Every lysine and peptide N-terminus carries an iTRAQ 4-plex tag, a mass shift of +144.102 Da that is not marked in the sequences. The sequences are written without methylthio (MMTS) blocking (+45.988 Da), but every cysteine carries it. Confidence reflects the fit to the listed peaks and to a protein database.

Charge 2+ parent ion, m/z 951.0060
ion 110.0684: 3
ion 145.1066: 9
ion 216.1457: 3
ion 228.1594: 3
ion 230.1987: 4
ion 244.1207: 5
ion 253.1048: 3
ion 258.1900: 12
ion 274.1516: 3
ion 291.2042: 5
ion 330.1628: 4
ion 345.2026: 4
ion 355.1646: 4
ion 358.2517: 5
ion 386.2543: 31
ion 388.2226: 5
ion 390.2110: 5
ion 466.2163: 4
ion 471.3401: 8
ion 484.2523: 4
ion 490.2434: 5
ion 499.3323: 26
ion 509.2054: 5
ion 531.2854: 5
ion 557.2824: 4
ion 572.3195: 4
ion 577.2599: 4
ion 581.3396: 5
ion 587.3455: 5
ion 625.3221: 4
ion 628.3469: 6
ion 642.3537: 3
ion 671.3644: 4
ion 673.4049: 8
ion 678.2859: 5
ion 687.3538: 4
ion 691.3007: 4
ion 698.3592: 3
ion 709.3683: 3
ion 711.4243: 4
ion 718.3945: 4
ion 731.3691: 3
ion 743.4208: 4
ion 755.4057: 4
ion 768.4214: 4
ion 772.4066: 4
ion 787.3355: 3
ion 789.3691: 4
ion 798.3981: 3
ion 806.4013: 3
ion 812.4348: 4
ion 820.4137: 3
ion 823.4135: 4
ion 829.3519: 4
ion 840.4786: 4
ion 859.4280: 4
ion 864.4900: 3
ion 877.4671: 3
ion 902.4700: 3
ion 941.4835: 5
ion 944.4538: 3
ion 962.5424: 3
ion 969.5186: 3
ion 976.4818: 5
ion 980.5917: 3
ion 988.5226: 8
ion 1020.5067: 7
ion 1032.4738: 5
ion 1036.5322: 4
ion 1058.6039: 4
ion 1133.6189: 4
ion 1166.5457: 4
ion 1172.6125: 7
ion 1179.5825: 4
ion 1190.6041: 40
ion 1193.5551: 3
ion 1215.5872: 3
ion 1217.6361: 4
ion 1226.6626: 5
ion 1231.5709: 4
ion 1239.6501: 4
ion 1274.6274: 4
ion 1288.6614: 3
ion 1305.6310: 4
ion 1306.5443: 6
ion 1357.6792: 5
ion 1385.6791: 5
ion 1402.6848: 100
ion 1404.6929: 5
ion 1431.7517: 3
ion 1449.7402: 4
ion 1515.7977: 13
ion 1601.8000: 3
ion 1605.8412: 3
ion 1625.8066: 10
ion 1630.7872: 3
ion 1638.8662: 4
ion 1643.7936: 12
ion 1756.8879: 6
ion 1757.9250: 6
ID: LQIPDGLTLQGWEMR
Posterior probability: 90%
Calculated mass: 1899.9999 Da | Error: -1.3 ppm | Cleavages seen: 6 of 14 | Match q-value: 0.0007 | Protein match: Hsp20/alpha crystallin family protein (DN052_02620, A0A2W1K5L3) | Location: 105-119 | Taxon: Acidithiobacillus ferrooxidans
Fragment annotation:
m/z 230.1987: a1+
m/z 258.1900: b1+
m/z 358.2517: a2+
m/z 386.2543: b2+
m/z 471.3401: a3+
m/z 499.3323: b3+
m/z 711.4243: b5+
m/z 864.4900: b7-NH3+
m/z 1020.5067: y8+
m/z 1190.6041: y10+
m/z 1305.6310: y11+
m/z 1385.6791: y12-NH3+
m/z 1402.6848: y12+
m/z 1625.8066: y14-H2O+
m/z 1643.7936: y14+

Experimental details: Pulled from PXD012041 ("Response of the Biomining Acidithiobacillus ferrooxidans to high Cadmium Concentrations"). Taxonomy: Acidithiobacillus ferrooxidans ATCC 53993. Sample conditions: strain: ATCC 53993; material: cells; itraq mix: control (114), adapted to 100 mM CdSO4 (115), 60 min shock in 75 mM CdSO4 (116). Proteins were cut into peptides with trypsin. MS/MS acquired on TripleTOF 5600.